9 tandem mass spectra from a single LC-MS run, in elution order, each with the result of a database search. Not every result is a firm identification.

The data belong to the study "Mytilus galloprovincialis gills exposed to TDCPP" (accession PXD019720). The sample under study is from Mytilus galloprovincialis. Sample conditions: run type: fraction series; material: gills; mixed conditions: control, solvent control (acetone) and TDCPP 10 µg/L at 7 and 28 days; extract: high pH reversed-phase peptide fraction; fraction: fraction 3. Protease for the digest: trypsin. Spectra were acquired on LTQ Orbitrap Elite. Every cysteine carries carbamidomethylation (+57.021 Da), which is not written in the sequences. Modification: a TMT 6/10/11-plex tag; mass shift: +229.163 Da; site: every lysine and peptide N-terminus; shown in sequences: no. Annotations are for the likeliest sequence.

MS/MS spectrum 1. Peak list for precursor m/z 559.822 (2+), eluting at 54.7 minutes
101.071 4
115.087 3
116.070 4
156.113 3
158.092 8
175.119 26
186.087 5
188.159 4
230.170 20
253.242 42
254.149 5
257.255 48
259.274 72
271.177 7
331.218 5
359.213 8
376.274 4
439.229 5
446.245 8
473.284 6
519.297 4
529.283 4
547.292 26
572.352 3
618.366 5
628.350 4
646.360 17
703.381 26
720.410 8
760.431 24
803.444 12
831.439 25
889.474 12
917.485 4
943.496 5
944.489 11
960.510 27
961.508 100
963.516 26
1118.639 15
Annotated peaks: imm. Q at 101.07; y(1)-NH3 at 158.09; y(1) at 175.12; tag ion at 230.17; y(2)-NH3 at 271.18; a(1) at 331.22; b(1) at 359.21; b(2) at 446.25; y(4) at 473.28; a(3) at 519.30; b(3)-H2O at 529.28; b(3) at 547.29; y(5) at 572.35; a(4) at 618.37; b(4)-H2O at 628.35; b(4) at 646.36; b(5) at 703.38; y(7) at 760.43; a(6) at 803.44; b(6) at 831.44; precursor at 1118.64
Suggested sequence: ESTVGQLR
Conf.: 99%
PTMs: only the fixed ones; Molecular formula: C44[13C]4H84N13[15N]O16; Measured neutral mass: 1117.629 Da

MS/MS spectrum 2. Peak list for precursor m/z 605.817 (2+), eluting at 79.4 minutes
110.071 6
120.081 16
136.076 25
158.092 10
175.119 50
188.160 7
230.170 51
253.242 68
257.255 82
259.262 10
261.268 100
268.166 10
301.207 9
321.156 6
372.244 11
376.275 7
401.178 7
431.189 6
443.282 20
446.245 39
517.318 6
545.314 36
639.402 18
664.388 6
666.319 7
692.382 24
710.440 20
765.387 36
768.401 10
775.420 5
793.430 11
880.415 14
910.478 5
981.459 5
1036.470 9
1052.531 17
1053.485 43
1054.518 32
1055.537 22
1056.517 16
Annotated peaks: imm. F at 120.08; y(1)-NH3 at 158.09; y(1) at 175.12; tag ion at 230.17; y(3)-NH3 at 401.18; b(2) at 446.25; a(3) at 517.32; b(3) at 545.31; a(4) at 664.39; y(5) at 666.32; b(4) at 692.38; y(6) at 765.39; b(5)-H2O at 775.42; b(5) at 793.43; y(7) at 880.42
Suggested sequence: TDVFTNER
Conf.: 99%
PTMs: only the fixed ones; Molecular formula: C49[13C]4H84N13[15N]O18; Protein match: Hypoxia up-regulated protein 1 (MGAL_10B092176A, A0A8B6D4X4); Measured neutral mass: 1209.619 Da

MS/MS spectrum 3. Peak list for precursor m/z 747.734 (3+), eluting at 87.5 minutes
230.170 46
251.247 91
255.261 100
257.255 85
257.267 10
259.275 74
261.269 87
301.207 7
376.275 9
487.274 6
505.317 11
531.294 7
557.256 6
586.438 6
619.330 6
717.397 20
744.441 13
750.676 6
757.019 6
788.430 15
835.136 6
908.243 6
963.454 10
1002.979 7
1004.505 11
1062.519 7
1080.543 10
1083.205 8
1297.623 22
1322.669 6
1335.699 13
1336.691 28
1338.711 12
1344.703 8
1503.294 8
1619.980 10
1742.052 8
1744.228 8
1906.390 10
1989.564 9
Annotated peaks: tag ion at 230.17; b(1) at 301.21; y(1) at 376.28; y(2) at 505.32; b(3) at 531.29; y(4) at 717.40; y(5) at 788.43; y(7) at 1004.51; b(8) at 1338.71
Suggested sequence: ATESFKDTDAPDEK
Conf.: 90%
PTMs: only the fixed ones; Molecular formula: C89[13C]12H160N19[15N]3O34; Protein match: Major vault protein (A0SXG1); Measured neutral mass: 2240.180 Da

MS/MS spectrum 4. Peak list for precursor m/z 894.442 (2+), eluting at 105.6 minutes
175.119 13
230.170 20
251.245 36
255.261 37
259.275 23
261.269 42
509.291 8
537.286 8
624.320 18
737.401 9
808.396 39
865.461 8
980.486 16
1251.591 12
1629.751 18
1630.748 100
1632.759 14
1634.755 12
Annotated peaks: y(1) at 175.12; tag ion at 230.17; a(3) at 509.29; b(3) at 537.29; b(4) at 624.32; b(5) at 737.40; y(7) at 808.40; b(6) at 865.46; b(7) at 980.49; y(11) at 1251.59
Suggested sequence: SGYSLQDTQGFAER
Conf.: 90%
PTMs: only the fixed ones; Molecular formula: C74[13C]4H119N20[15N]O27; Measured neutral mass: 1786.869 Da

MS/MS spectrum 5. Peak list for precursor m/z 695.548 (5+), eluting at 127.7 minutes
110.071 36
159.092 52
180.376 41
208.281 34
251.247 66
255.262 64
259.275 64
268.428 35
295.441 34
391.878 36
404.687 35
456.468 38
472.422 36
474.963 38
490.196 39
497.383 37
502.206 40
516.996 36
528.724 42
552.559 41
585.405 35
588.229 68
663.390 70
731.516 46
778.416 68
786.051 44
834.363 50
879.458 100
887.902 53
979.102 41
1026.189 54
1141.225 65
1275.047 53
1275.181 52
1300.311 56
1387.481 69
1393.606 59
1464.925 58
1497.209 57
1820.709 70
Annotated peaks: imm. H at 110.07; imm. W at 159.09; y(4) at 663.39; y(5) at 778.42; y(6) at 879.46; b(21)-H2O++ at 1497.21
Suggested sequence: M[Oxidation]DHEEVKDWIIPPDYDHTDAESK
Conf.: 60%
Measured neutral mass: 3472.704 Da

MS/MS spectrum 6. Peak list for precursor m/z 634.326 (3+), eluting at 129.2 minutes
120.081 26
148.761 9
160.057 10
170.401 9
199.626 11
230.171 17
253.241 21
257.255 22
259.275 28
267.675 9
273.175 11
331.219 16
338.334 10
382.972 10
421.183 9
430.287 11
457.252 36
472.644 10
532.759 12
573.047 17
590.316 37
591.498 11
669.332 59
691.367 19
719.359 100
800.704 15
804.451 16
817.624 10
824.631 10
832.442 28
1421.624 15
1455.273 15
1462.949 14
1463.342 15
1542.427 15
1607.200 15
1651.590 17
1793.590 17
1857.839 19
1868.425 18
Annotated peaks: tag ion at 230.17; b(1) at 331.22; b(2) at 430.29; y(5) at 457.25; b(3) at 590.32; y(7) at 669.33; a(4) at 691.37; b(4) at 719.36; a(5) at 804.45; b(5) at 832.44
Suggested sequence: TVCEILTADPDGGPAR
Conf.: 90%
PTMs: only the fixed ones; Molecular formula: C77[13C]4H134N21[15N]O28S; Protein match: Ropporin-1-like protein (MGAL_10B036629, A0A8B6FG53); Measured neutral mass: 1899.956 Da

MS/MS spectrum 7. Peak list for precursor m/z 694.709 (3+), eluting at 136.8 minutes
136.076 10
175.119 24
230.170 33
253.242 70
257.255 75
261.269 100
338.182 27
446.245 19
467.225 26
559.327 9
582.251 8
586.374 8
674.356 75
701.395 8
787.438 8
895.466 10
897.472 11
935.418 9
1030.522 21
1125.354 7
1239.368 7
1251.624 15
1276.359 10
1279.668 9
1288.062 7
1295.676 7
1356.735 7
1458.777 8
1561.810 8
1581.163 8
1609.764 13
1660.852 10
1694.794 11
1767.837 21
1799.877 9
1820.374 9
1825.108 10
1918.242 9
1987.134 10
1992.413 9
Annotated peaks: imm. Y at 136.08; y(1) at 175.12; tag ion at 230.17; y(2) at 338.18; b(2) at 446.25; y(3) at 467.23; b(3) at 559.33; y(4) at 582.25; int DIK at 586.37; b(4) at 674.36; b(5) at 787.44; b(7) at 1030.52; y(8) at 1295.68
Suggested sequence: SEIDLQDIKDEYR
Conf.: 99%
PTMs: only the fixed ones; Molecular formula: C85[13C]8H150N20[15N]2O31; Protein match: Annexin (MGAL_10B036315, A0A8B6HKX6); Measured neutral mass: 2081.105 Da

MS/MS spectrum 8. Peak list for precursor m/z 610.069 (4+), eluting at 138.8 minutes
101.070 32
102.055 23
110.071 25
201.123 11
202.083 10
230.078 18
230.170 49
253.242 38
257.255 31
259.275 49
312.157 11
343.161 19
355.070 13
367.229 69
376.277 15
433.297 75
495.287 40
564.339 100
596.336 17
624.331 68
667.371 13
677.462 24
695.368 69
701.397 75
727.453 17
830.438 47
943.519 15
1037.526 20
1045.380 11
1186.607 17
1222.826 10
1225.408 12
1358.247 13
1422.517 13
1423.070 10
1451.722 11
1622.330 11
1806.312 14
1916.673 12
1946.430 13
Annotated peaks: imm. Q at 101.07; imm. E at 102.06; imm. H at 110.07; int ND-CO at 202.08; int ND at 230.08; tag ion at 230.17; int LND at 343.16; b(1) at 367.23; y(1) at 376.28; y(2) at 433.30; b(2) at 495.29; y(3) at 564.34; a(3) at 596.34; b(3) at 624.33; a(4) at 667.37; b(4) at 695.37; y(4) at 701.40; y(5) at 830.44; y(6) at 943.52; b(7) at 1037.53; y(8) at 1186.61
Suggested sequence: HQEALNDLTDQLEHMGK
Conf.: 99%
PTMs: only the fixed ones; Molecular formula: C98[13C]8H171N27[15N]2O34S; Measured neutral mass: 2436.247 Da

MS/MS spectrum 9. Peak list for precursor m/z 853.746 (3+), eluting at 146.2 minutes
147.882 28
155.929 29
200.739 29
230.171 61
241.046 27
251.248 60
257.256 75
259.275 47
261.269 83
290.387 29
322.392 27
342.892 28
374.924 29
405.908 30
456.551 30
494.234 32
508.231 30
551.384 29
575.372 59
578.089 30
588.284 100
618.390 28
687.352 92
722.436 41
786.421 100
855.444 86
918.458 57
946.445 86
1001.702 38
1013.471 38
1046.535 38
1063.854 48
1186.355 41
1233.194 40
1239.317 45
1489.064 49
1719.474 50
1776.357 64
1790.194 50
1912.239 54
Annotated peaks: tag ion at 230.17; y(3) at 575.37; b(3) at 588.28; b(4) at 687.35; y(4) at 722.44; b(5) at 786.42; a(6) at 918.46; b(6) at 946.45
Suggested sequence: DNEVVCVPCYEDQFAQK
Conf.: 90%
PTMs: only the fixed ones; Molecular formula: C105[13C]8H173N25[15N]2O36S2; Protein match: Uncharacterized protein (MGAL_10B031643, A0A8B6FV73); Measured neutral mass: 2558.216 Da